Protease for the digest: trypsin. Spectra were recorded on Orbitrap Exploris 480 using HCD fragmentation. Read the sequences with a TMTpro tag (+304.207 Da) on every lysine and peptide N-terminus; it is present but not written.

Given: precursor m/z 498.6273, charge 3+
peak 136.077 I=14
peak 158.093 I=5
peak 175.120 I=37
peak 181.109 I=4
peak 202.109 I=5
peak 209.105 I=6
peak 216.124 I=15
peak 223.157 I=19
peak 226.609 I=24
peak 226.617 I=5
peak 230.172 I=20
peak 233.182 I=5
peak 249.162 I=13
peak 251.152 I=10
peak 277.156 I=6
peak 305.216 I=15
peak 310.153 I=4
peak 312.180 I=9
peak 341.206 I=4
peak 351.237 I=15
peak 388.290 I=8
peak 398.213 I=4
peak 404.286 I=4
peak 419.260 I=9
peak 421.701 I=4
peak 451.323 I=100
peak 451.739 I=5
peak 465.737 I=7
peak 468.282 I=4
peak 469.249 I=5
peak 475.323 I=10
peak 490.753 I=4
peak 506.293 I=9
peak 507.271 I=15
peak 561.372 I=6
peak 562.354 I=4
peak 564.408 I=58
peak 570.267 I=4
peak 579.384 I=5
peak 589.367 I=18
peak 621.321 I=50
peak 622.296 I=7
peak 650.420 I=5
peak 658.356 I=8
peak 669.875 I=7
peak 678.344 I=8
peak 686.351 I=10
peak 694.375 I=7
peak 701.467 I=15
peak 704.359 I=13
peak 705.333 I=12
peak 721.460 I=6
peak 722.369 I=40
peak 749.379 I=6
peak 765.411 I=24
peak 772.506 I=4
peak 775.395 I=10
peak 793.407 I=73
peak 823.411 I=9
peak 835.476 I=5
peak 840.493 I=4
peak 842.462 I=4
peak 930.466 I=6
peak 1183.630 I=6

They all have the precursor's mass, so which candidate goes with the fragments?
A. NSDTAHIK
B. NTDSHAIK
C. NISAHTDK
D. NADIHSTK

NSDTAHIK, candidate A.

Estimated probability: 99%
Peak assignments:
ion	m/z
int AH-CO	181.109
int AH	209.105
int HI-CO	223.157
int HI	251.152
cleaved tag	305.216
int TAH	310.153
y3^2+	351.237
b1	419.260
y1	451.323
b6^2+	465.737
b2	506.293
y2	564.408
b3	621.321
a4	694.375
y3	701.467
b4-H2O	704.359
b4	722.369
a5	765.411
y4	772.506
b5-H2O	775.395
b5	793.407
b6	930.466